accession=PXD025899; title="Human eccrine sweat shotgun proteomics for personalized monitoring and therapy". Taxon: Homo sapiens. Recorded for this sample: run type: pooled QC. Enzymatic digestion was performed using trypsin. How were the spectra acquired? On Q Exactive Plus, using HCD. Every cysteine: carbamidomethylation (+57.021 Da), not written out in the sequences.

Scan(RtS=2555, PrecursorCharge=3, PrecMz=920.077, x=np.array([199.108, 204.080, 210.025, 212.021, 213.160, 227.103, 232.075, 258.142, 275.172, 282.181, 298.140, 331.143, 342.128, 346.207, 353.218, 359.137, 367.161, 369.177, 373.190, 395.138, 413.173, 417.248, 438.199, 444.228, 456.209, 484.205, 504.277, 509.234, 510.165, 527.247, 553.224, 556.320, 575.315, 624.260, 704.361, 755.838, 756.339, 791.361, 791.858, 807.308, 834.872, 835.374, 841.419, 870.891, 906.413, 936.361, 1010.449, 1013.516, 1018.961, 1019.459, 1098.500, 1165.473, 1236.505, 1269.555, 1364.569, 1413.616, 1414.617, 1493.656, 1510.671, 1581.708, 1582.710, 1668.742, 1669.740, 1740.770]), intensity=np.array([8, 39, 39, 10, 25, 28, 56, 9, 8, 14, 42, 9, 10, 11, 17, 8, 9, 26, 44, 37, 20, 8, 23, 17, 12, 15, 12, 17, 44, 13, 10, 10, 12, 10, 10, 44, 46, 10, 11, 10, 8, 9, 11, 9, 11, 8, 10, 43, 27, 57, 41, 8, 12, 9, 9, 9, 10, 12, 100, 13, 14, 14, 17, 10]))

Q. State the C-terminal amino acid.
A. Lysine (K)

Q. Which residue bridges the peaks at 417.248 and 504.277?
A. The gap equals 87.029 and corresponds to serine (S), which has a residue mass of 87.032.

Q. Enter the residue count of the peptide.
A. Number of residues: 27.

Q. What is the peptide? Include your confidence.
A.
* LVCAYDPEAASAPGSGNPCHEASAAQK | high, 99%

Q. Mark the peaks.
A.
| m/z | ion |
|---|---|
| 199.108 | int(PE-CO) |
| 204.080 | int(CA-CO) |
| 213.160 | b2 |
| 227.103 | int(PE) |
| 232.075 | int(CA) |
| 258.142 | y2-NH3 |
| 275.172 | y2 |
| 298.140 | int(PEA) |
| 331.143 | int(VCA) |
| 342.128 | int(DPE) |
| 346.207 | y3 |
| 369.177 | int(PEAA) |
| 373.190 | b3 |
| 395.138 | int(CAY) |
| 417.248 | y4 |
| 444.228 | b4 |
| 456.209 | int(PEAAS) |
| 504.277 | y5 |
| 510.165 | int(CAYD) |
| 527.247 | int(PEAASA) |
| 575.315 | y6 |
| 704.361 | y7 |
| 755.838 | y15^2 |
| 756.339 | y15^2 isotope |
| 791.361 | y16^2 |
| 791.858 | y16^2 isotope |
| 834.872 | y17^2 |
| 835.374 | y17^2 isotope |
| 841.419 | y8 |
| 1010.449 | y21-NH3^2 |
| 1018.961 | y21^2 |
| 1019.459 | b9 |
| 1098.500 | y10 |
| 1269.555 | y12 |
| 1413.616 | y14 |
| 1414.617 | y14 isotope |
| 1493.656 | y15-NH3 |
| 1510.671 | y15 |
| 1581.708 | y16 |
| 1582.710 | y16 isotope |
| 1668.742 | y17 |
| 1669.740 | y17 isotope |
| 1740.770 | b18-NH3 |

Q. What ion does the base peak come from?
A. The ion y15 accounts for m/z 1510.671: the last 15 residues (PGSGNPCHEASAAQK), charge 1+.